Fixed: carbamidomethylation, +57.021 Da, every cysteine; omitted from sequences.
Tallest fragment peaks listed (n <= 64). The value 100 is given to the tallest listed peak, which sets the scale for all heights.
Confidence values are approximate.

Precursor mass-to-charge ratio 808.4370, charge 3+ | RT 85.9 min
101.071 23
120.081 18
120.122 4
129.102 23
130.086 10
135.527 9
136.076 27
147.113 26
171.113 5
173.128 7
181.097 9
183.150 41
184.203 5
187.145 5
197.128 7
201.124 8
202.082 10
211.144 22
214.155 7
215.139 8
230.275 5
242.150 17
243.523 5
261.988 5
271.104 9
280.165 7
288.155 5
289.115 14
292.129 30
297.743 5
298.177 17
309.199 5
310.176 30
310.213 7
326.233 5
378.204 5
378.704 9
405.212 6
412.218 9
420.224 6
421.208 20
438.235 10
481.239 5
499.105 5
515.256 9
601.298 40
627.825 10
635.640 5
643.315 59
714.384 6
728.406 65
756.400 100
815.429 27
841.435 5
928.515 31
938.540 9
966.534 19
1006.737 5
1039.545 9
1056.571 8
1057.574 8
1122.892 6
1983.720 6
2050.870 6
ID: ERSAAQLPLSNSLQLTLYQYK (confidence 0.99)
Mods: none
Calculated mass: 2422.2856 Da
Mass error: +1.5 ppm
Explained intensity: 86%
Cleavages seen: 13 of 20
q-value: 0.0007
Protein's organism: Mus musculus
Fragment annotation: 756.400 (b7); 728.406 (a7); 643.315 (b6); 183.150 (int LP-CO); 601.298 (y4); 928.515 (y7); 310.176 (y2); 292.129 (int YQ); 136.076 (imm. Y); 815.429 (y6); 147.113 (y1); 129.102 (y1-H2O); 101.071 (imm. Q); 211.144 (int LP); 421.208 (y3-NH3); 966.534 (b9); 298.177 (int PLS); 242.150 (int QL); 289.115 (int SNS); 627.825 (b12(2+)); 202.082 (int SN); 130.086 (y1-NH3); 438.235 (y3); 412.218 (int PLSN); 515.256 (b5); 1039.545 (y8-NH3); 271.104 (int SNS-H2O); 938.540 (a9); 378.704 (b7(2+)); 1057.574 (b19(2+)); 215.139 (int LT); 1056.571 (y8); 201.124 (int LS); 173.128 (int LS-CO); 214.155 (int QL-CO); 280.165 (int PLS-H2O); 197.128 (int LT-H2O); 405.212 (int LYQ); 714.384 (y5); 420.224 (y3-H2O); 378.204 (int TLY); 187.145 (int LT-CO)

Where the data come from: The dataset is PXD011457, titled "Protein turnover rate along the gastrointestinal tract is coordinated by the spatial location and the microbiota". organism=Mus musculus. The sample: fraction: SAX fraction pH 3. The protein sample was treated with trypsin for digestion. Fragmentation technique: HCD.